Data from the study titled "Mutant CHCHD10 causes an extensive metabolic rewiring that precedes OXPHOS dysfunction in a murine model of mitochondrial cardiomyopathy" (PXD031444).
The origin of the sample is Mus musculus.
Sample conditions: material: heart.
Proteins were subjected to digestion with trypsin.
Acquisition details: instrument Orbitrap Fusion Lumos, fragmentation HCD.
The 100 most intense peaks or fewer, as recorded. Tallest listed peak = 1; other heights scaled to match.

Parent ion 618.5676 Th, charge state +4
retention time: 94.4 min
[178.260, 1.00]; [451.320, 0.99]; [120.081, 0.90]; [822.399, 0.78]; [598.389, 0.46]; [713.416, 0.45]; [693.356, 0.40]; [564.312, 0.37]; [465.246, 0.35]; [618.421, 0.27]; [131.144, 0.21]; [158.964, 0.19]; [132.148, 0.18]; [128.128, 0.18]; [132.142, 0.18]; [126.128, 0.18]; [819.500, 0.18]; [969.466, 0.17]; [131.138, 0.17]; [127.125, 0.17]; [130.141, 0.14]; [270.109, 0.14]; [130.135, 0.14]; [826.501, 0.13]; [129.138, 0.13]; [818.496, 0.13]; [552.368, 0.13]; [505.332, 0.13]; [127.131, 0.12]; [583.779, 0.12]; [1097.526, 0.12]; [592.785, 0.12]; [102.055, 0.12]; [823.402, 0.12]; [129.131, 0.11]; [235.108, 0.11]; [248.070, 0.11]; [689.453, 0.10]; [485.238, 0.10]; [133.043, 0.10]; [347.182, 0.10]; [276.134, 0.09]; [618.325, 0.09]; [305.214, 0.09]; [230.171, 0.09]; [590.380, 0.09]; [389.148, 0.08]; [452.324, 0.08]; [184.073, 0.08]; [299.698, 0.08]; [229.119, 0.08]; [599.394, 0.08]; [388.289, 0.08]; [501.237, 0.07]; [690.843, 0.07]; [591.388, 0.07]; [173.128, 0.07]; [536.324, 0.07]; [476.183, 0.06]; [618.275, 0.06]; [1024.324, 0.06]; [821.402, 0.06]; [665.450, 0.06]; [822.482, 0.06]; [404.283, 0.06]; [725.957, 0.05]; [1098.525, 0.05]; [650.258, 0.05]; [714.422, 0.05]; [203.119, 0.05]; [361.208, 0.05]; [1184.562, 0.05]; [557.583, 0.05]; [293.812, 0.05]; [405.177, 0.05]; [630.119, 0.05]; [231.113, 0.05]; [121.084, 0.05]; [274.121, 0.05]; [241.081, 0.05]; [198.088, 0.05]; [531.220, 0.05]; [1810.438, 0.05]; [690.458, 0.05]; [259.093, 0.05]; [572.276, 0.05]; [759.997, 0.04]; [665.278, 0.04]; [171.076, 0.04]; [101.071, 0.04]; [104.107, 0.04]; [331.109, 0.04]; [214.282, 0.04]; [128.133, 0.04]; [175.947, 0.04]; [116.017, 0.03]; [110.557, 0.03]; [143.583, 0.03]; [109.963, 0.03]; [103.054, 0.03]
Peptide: [+304.2071]-C[+57.0215]VEEFQSLTSC[+57.0215]LDFK[+304.2071]
Confidence in the match: 0.99
Formula: C96[13C]14H173N21[15N]4O34S2
Calculated monoisotopic mass: 2470.2369 Da
Explained intensity: 64%
Bond coverage: 11 of 14
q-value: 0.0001
Protein match: Apolipoprotein M (Apom, Q9Z1R3)
Location: 159-173
Organism: Mus musculus
Residues whose order the peaks leave open: L8-C11
Identified fragments: 101.071 -> imm(Q); 102.055 -> imm(E); 120.081 -> imm(F); 121.084 -> imm(F) isotope; 126.128 -> tag reporter; 127.125 -> tag reporter; 127.131 -> tag reporter; 128.128 -> tag reporter; 128.133 -> tag reporter; 129.131 -> tag reporter; 129.138 -> tag reporter; 130.135 -> tag reporter; 130.141 -> tag reporter; 131.138 -> tag reporter; 131.144 -> tag reporter; 132.142 -> tag reporter; 132.148 -> tag reporter; 133.043 -> imm(C(cam)); 229.119 -> internal VE; 241.081 -> internal EE-H2O; 248.070 -> internal SC[+57.0215]; 259.093 -> internal EE; 274.121 -> internal C[+57.0215]L; 276.134 -> internal FQ; 299.698 -> y2++; 305.214 -> whole tag; 389.148 -> internal C[+57.0215]LD; 405.177 -> internal EFQ; 451.320 -> y1; 452.324 -> y1 isotope; 465.246 -> b1; 476.183 -> internal SC[+57.0215]LD; 536.324 -> a2; 564.312 -> b2; 598.389 -> y2; 599.394 -> y2 isotope; 693.356 -> b3; 713.416 -> y3; 714.422 -> y3 isotope; 822.399 -> b4; 823.402 -> b4 isotope; 826.501 -> y4; 969.466 -> b5; 1097.526 -> b6; 1098.525 -> b6 isotope; 1184.562 -> b7